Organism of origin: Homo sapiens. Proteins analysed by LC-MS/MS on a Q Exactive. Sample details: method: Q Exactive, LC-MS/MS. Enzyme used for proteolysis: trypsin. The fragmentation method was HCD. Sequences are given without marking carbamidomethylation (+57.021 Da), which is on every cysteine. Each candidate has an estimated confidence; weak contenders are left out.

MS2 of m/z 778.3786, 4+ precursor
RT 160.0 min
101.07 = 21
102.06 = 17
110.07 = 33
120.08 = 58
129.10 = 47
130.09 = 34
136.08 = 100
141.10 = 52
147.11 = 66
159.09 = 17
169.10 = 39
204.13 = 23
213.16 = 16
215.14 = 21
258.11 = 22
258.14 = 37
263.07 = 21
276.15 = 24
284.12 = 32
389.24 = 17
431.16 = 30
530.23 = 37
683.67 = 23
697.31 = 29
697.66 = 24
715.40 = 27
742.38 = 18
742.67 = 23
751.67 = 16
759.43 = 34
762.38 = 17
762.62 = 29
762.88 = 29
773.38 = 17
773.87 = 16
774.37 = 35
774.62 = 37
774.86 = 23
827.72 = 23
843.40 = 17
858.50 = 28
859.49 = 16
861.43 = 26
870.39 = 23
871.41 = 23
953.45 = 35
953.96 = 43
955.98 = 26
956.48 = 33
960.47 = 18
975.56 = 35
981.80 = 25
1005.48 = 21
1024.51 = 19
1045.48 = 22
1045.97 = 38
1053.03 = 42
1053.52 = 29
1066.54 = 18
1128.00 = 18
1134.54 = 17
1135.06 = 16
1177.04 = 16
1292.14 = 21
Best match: PADM(+15.99)VIEAYGHGQRTFGENYVQELLEK, probability 0.99
Formula: C137H208N36O45S
Mass error: +1.2 ppm
Matched intensity: 58%
Bonds covered: 15 of 26
Protein: Pyridoxal phosphate homeostasis protein (PLPBP, O94903)
Location: 50-76
Measured neutral mass: 3109.485 Da
Peak labels:
101.07 = 21 <imm Q>
102.06 = 17 <imm E>
110.07 = 33 <imm H>
120.08 = 58 <imm F>
129.10 = 47 <y1-H2O>
130.09 = 34 <y1-NH3>
136.08 = 100 <imm Y>
141.10 = 52 <a2>
147.11 = 66 <y1>
159.09 = 17 <?>
169.10 = 39 <b2>
204.13 = 23 <?>
213.16 = 16 <int. VI>
215.14 = 21 <?>
258.11 = 22 <int. QE>
258.14 = 37 <y2-H2O>
263.07 = 21 <int. DM(+15.99)>
276.15 = 24 <y2>
284.12 = 32 <b3>
389.24 = 17 <y3>
431.16 = 30 <b4>
530.23 = 37 <b5>
683.67 = 23 <?>
697.31 = 29 <b19+++>
697.66 = 24 <?>
715.40 = 27 <?>
742.38 = 18 <?>
742.67 = 23 <?>
751.67 = 16 <b20+++>
759.43 = 34 <y6>
762.38 = 17 <precursor-CH4SO++++>
762.62 = 29 <?>
762.88 = 29 <?>
773.38 = 17 <?>
773.87 = 16 <precursor-H2O++++>
774.37 = 35 <?>
774.62 = 37 <?>
774.86 = 23 <?>
827.72 = 23 <?>
843.40 = 17 <b8>
858.50 = 28 <y7>
859.49 = 16 <?>
861.43 = 26 <?>
870.39 = 23 <b23+++>
871.41 = 23 <?>
953.45 = 35 <?>
953.96 = 43 <?>
955.98 = 26 <y16++>
956.48 = 33 <y16++ M+1>
960.47 = 18 <?>
975.56 = 35 <?>
981.80 = 25 <?>
1005.48 = 21 <?>
1024.51 = 19 <y17++>
1045.48 = 22 <b19++>
1045.97 = 38 <?>
1053.03 = 42 <y18++>
1053.52 = 29 <?>
1066.54 = 18 <?>
1128.00 = 18 <?>
1134.54 = 17 <y19++>
1135.06 = 16 <?>
1177.04 = 16 <?>
1292.14 = 21 <?>